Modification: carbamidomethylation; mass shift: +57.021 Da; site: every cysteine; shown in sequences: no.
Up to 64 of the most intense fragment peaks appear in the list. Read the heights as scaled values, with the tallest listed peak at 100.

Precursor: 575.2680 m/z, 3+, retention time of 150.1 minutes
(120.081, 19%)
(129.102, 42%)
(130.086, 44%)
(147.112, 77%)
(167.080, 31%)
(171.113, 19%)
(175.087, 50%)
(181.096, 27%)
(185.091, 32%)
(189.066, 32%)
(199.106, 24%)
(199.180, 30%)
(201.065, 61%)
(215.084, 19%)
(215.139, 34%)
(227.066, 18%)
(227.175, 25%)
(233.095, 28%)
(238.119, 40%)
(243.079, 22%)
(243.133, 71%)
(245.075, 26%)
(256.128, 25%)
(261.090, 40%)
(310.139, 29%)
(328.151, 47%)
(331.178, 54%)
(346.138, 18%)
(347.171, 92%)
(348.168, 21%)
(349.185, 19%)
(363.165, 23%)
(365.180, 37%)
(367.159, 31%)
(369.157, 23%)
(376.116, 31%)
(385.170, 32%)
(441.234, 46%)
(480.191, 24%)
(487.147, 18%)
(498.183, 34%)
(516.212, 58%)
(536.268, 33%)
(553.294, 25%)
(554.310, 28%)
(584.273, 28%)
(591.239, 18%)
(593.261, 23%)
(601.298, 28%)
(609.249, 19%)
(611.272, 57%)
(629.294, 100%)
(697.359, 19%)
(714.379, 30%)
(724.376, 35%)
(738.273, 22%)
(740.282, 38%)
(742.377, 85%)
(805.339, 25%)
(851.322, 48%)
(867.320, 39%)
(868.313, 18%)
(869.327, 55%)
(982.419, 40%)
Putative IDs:
  MGPTELLIEM(ox)EDW(ox)K 90%
Calculated monoisotopic mass: 1722.7845 Da
Mass error: -1.3 ppm
Intensity explained: 46%
From protein: Fibrinogen beta chain (FGB, P02675)
Species: Homo sapiens
Neutral mass: 1722.782 Da
Residues whose order the peaks leave open: M1-G2, P3-E5, E11-D12
Assignments: 129.102 = y1-H2O; 130.086 = y1-NH3; 147.112 = y1; 189.066 = b2; 238.119 = internal GPT-H2O; 256.128 = internal GPT; 310.139 = internal PTE-H2O; 328.151 = internal PTE; 331.178 = y2-H2O; 349.185 = y2; 369.157 = b4-H2O; 385.170 = internal GPTE; 441.234 = internal PTEL; 516.212 = b5; 593.261 = y4; 601.298 = a6; 629.294 = b6; 714.379 = a7; 724.376 = b7-H2O; 740.282 = y5; 742.377 = b7; 851.322 = y6-H2O; 869.327 = y6; 982.419 = y7

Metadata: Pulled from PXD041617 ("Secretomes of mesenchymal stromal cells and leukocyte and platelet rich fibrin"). Organism of origin: Homo sapiens. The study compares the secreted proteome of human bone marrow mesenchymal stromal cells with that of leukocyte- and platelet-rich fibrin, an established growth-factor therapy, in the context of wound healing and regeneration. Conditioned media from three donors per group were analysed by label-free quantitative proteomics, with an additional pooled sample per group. Conditioned media (48 h supplement-free culture or L-PRF), 3 kDa ultrafiltration, BCA assay, 10 µg protein trypsin digested; 0.5 µg peptides on Ultimate 3000 nano-LC with Orbitrap Exploris 480, label-free quantitation. Sample conditions: material: L-PRF conditioned medium; extract: conditioned medium, 3 kDa ultrafiltration. Proteins were cut into peptides with trypsin. MS2 fragmentation method: HCD.